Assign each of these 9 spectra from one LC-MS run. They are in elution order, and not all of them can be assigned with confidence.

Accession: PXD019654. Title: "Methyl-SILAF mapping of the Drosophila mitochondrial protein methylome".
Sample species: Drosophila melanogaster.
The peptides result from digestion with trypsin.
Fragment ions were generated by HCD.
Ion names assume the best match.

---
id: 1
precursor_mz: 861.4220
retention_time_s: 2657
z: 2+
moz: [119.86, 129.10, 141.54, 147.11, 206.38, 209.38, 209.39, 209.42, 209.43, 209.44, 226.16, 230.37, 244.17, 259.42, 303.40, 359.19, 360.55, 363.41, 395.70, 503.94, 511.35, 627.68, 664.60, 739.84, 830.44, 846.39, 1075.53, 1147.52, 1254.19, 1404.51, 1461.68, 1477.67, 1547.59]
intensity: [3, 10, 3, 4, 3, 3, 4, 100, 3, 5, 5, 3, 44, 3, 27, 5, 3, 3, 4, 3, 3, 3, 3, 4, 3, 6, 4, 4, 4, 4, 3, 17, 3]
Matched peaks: 244.17: y2 | 1477.67: b14 | 129.10: y1-H2O | 846.39: b8 | 226.16: y2-H2O | 359.19: b3 | 147.11: y1 | 1147.52: b11 | 1075.53: y10
Call: KTEESAAESVDSKDPK selected as M+1, probability 90%

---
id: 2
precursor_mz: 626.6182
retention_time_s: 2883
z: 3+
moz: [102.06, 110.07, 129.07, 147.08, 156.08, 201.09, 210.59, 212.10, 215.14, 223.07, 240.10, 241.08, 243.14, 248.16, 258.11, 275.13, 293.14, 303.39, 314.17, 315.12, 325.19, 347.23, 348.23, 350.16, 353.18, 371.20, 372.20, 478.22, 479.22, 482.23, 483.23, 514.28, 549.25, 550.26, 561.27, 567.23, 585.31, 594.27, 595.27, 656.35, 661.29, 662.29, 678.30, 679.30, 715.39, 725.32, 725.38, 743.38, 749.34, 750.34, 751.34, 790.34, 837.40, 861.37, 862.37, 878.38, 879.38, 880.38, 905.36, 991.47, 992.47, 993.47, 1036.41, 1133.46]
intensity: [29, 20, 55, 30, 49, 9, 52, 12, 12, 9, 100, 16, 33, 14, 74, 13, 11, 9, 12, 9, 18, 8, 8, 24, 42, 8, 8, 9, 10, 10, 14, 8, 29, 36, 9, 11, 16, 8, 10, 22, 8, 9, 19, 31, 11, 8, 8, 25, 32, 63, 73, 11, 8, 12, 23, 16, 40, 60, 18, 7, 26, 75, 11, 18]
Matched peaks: 102.06: E immonium | 743.38: b8 | 656.35: b7 | 1133.46: y9 | 905.36: y7 | 585.31: b6 | 715.39: a8 | 567.23: y9++ | 1036.41: y8 | 790.34: y6 | 561.27: y4 | 372.20: b8++ | 725.38: b8-H2O | 514.28: b5
Call: RAAQSAASPMDNDQEER selected as M+2, probability 90%

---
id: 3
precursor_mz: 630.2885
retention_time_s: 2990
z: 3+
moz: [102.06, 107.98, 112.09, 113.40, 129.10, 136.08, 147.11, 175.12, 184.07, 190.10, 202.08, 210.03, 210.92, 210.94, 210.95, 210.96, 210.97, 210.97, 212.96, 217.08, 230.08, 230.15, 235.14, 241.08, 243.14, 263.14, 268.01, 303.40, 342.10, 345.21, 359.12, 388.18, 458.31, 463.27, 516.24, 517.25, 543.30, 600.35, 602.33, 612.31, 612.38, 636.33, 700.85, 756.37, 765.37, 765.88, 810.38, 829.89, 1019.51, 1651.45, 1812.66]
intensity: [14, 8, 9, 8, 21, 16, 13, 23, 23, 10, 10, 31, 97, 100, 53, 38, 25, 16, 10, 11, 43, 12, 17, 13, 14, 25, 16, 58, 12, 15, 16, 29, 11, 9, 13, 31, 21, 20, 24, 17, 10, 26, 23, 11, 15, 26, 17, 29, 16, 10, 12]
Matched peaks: 230.08: b2 | 829.89: y16++ | 636.33: y13++ | 765.88: y15++ 13C | 700.85: y14++ | 175.12: y1 | 543.30: y11++ | 600.35: y6 | 359.12: b3 | 765.37: y15++ | 102.06: E immonium | 342.10: b3-NH3 | 756.37: y15-H2O++ | 202.08: a2 | 112.09: R-NH3 immonium
Call: NDEEEADSGGQRPASGIR selected as M+1, probability 90%

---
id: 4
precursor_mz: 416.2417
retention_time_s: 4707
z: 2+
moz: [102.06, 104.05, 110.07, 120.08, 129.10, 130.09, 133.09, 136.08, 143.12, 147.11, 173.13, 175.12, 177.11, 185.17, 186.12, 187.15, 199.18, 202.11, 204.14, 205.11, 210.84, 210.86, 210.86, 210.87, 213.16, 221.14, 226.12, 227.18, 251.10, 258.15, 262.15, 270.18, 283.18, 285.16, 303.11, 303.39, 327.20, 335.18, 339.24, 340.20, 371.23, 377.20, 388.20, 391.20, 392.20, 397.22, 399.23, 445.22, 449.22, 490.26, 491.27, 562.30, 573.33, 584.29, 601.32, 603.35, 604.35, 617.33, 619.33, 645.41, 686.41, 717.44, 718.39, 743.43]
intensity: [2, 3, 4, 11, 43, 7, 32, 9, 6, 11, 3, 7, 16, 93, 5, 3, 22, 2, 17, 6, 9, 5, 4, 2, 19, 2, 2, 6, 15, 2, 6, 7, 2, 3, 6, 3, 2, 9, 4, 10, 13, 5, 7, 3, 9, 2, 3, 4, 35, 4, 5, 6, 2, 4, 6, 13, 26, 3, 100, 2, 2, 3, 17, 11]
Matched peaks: 619.33: y7 | 185.17: a2 | 129.10: y1-H2O | 449.22: y5 | 213.16: b2 | 204.14: y2 | 718.39: y8 | 147.11: y1 | 335.18: y3 | 392.20: y4 | 130.09: y1-NH3 | 270.18: b3 | 562.30: y6 | 303.11: internal GGMG | 186.12: y2-H2O | 104.05: M immonium | 285.16: internal GIGG | 327.20: internal VGIG
Call: LVGIGGMGK, probability 99%

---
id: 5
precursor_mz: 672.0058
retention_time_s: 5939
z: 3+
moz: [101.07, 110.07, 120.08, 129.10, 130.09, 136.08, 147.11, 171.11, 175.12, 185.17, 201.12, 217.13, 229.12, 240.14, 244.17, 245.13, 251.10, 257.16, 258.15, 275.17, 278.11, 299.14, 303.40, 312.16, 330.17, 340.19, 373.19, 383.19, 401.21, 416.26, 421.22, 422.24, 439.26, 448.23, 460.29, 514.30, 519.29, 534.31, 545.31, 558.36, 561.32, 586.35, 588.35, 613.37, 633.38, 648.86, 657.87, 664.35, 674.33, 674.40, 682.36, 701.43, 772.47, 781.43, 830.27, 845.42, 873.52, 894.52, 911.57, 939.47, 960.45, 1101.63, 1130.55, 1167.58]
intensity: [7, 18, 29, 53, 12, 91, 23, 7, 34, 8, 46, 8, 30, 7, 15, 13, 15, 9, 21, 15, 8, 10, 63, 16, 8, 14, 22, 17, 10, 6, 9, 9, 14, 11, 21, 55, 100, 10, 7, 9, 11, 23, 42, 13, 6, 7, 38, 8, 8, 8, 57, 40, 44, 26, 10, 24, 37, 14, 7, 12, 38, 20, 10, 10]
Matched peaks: 519.29: y4 | 136.08: Y immonium | 682.36: y5 | 129.10: b2++ | 960.45: y7 | 120.08: F immonium | 845.42: y6 | 147.11: y1 | 373.19: internal PFQ | 258.15: y2-NH3 | 275.17: y2 | 130.09: y1-NH3 | 939.47: b8 | 1167.58: b10 | 1130.55: y9 | 422.24: y3 | 257.16: y2-H2O | 664.35: b5-NH3 | 101.07: Q immonium
Call: KKFNYNSGLDYYPFQK selected as M+2, probability 99%

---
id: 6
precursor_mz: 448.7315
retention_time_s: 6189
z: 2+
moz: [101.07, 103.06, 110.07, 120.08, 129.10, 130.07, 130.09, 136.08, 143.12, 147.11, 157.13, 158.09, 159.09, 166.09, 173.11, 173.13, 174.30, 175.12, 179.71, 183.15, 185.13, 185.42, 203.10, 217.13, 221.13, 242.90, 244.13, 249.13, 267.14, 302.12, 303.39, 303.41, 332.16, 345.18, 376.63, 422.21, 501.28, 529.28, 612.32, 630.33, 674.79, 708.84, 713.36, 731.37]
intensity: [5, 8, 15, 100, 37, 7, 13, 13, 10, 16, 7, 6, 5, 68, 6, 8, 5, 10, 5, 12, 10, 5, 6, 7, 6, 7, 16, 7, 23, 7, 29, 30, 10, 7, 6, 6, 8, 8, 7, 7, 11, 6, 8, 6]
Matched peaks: 120.08: F immonium | 166.09: y1 | 267.14: y2 | 244.13: b2 | 529.28: b4 | 713.36: b6-H2O | 501.28: a4 | 612.32: b5-H2O | 630.33: b5 | 302.12: internal DW | 249.13: y2-H2O | 203.10: internal TT | 731.37: b6 | 159.09: W immonium
Call: KDWVTTF, probability 95%

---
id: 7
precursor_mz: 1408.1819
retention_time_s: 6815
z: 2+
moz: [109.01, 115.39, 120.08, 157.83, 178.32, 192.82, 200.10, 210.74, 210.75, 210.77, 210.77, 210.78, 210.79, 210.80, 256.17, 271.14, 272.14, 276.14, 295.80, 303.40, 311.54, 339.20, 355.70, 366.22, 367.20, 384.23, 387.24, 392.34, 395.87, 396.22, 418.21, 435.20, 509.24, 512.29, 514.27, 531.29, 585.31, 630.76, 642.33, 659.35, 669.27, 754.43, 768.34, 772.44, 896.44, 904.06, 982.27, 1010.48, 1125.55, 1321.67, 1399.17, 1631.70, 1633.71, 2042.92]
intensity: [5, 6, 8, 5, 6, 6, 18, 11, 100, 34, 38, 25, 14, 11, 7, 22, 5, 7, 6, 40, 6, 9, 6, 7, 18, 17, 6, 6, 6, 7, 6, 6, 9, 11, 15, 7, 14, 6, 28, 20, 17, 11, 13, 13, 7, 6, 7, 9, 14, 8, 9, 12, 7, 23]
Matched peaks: 642.33: b7-NH3 | 2042.92: y18 | 271.14: b3 | 659.35: b7 | 200.10: b2 | 367.20: b4-NH3 | 384.23: b4 | 669.27: y6 | 514.27: b5-NH3 | 585.31: b6-NH3 | 768.34: y7 | 772.44: b8 | 1631.70: y14 | 754.43: b8-H2O | 339.20: internal AGLP | 1010.48: y9 | 1399.17: prec-NH3++ | 509.24: y5 | 120.08: F immonium | 531.29: b5 | 896.44: y8 | 276.14: internal FAG | 366.22: b4-H2O | 256.17: internal AAI
Call: QAAIFAGLPTNVC(+57.02)C(+57.02)TTVNKVC(+57.02)SSGMK selected as M+1, probability 90%

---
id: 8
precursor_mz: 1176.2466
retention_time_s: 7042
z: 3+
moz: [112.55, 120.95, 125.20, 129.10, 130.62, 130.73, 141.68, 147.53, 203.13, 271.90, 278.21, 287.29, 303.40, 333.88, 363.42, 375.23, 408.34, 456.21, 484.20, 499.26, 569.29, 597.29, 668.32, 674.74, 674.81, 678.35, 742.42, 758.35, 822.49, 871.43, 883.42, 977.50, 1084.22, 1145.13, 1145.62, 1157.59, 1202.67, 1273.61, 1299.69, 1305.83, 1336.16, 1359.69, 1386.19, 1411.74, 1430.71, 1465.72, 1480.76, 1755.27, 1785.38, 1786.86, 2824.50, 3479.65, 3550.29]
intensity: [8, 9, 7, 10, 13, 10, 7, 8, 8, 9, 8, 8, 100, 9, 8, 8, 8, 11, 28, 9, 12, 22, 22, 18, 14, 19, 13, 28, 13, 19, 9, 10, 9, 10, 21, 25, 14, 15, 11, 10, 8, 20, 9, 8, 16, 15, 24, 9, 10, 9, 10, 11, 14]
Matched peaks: 484.20: b4 | 668.32: b6 | 597.29: b5 | 742.42: y7 | 569.29: a5 | 456.21: a4 | 1299.69: y12 | 1386.19: y27++
Call: SQMHLASTMAGVGFGNAGVHLC(+57.02)HGLSYPISGNVR selected as M+1, probability 45% or SQMHLASTMAGVGFGN(+0.98)AGVHLC(+57.02)HGLSYPISGNVR, probability 10%

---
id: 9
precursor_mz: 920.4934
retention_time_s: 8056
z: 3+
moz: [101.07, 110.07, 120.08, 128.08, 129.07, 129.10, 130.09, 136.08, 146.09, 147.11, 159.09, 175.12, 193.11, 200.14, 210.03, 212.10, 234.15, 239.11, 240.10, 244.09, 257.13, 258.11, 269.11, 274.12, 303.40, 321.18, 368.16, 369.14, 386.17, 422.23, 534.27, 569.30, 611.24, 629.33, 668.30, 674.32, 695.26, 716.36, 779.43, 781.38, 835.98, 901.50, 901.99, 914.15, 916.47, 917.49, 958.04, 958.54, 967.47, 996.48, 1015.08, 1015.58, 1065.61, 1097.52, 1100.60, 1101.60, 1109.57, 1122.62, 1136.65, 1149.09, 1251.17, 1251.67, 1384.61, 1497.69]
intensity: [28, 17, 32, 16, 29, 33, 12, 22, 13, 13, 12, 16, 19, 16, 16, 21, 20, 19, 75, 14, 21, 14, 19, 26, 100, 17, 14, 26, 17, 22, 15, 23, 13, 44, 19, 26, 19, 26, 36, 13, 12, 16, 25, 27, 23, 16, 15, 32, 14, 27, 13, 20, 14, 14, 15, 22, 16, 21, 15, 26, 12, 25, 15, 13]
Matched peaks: 240.10: b2-NH3 | 779.43: y7 | 129.10: y1-H2O | 120.08: F immonium | 958.54: y16++ 13C | 101.07: a1 | 914.15: prec-NH3+++ | 369.14: b3-NH3 | 1251.67: y21++ 13C | 901.99: y15++ 13C | 569.30: y5 | 422.23: y4 | 257.13: b2 | 1122.62: y19++ | 234.15: y2 | 239.11: b2-H2O | 321.18: y3 | 386.17: b3 | 110.07: H immonium | 901.50: y15++ | 958.04: y16++ | 368.16: b3-H2O | 147.11: y1 | 611.24: b5-H2O | 835.98: y14++ | 1251.17: y21++ | 130.09: y1-NH3
Call: QQEQDTLLMIQHRPLFPIFTSSK selected as M+2, probability 99%